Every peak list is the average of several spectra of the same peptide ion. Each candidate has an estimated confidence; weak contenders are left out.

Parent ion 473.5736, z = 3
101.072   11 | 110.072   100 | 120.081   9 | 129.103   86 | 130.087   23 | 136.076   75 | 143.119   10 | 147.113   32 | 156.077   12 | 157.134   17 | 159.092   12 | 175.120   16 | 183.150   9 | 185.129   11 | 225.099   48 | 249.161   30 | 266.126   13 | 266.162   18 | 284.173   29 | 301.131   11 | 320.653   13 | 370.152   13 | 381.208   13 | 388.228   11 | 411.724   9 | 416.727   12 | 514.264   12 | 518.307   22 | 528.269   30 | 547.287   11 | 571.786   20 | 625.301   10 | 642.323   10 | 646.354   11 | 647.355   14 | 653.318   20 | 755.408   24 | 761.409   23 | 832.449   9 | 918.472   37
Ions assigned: 147.113 is y1 +K | 284.173 is y2 +H | 514.264 is y4 +TE | 642.323 is y5 +Q | 755.408 is y6 +L | 918.472 is y7 +Y | 528.269 is y8++ +H | 571.786 is y9++ +S | 653.318 is y10++ +Y | 129.103 is y1-H2O | 130.087 is y1-NH3 | 266.162 is y2-H2O | 625.301 is y5-NH3 | 249.161 is a2 | 225.099 is SH internal | 301.131 is HY internal | 101.072 is Imm-Q | 110.072 is Imm-H | 136.076 is Imm-Y
Best candidate: IYSHYLQTEHK, 99%
Modified residues: none
Calculated mass: 1417.6990 Da
Matched intensity: 70%
Bond coverage: 9 of 10
Order not fixed by the main ion series: T8-E9

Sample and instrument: The sample material stems from Escherichia coli. Frag. method: HCD.